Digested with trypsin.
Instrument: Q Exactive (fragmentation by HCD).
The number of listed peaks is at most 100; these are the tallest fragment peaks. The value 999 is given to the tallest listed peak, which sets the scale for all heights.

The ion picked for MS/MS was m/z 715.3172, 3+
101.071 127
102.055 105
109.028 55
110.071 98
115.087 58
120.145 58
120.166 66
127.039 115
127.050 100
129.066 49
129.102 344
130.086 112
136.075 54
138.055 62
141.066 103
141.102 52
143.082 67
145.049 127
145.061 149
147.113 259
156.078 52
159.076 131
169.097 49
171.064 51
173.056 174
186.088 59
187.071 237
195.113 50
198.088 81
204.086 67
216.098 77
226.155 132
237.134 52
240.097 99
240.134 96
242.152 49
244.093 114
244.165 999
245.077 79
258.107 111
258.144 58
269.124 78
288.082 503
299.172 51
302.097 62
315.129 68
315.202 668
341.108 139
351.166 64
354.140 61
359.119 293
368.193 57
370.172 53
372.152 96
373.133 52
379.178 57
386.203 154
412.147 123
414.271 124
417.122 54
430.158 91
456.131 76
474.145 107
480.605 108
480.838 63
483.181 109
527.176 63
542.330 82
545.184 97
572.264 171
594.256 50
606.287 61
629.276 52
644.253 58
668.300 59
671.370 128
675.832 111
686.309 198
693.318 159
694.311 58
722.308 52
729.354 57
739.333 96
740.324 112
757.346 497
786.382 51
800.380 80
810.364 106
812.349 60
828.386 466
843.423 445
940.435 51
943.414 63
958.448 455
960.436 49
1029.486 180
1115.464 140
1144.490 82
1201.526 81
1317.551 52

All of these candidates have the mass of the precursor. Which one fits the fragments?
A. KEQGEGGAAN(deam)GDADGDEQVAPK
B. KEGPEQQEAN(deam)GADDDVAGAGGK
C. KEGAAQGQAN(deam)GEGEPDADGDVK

KEQGEGGAAN(deam)GDADGDEQVAPK, candidate A.

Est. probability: 99%
Annotation: 244.165 y2; 315.202 y3; 288.082 int N(deam)GD; 757.346 b8; 828.386 b9; 958.448 y9; 843.423 y8; 129.102 y1-H2O; 359.119 int AN(deam)GD; 147.113 y1; 187.071 int GE; 686.309 b7; 1029.486 y10; 173.056 int N(deam)G; 572.264 b5; 386.203 b3; 145.061 int N(deam)G-CO; 1115.464 b12; 226.155 y2-H2O; 159.076 int GE-CO; 671.370 y6; 101.071 Imm-Q; 414.271 y4; 244.093 int GEG; 130.086 y1-NH3; 740.324 b8-NH3; 258.107 int EQ; 810.364 b9-H2O; 102.055 Imm-E; 240.097 int EQ-H2O; 372.152 int QGEG; 739.333 b8-H2O; 240.134 b2-H2O; 430.158 int GDEQ; 542.330 y5; 1201.526 y12; 245.077 int DE; 315.129 int EQG; 143.082 int AA; 943.414 b10; 302.097 int DAD; 186.088 int QG; 668.300 b7-H2O; 258.144 b2; 694.311 y14 2+; 115.087 int AA-CO; 379.178 b8 2+; 729.354 a8; 368.193 b3-H2O; 417.122 int DGDE; 370.172 b8-H2O 2+; 141.102 int AP-CO; 373.133 int DEQ; 940.435 y9-H2O; 299.172 int QVA; 129.066 int GA; 169.097 int AP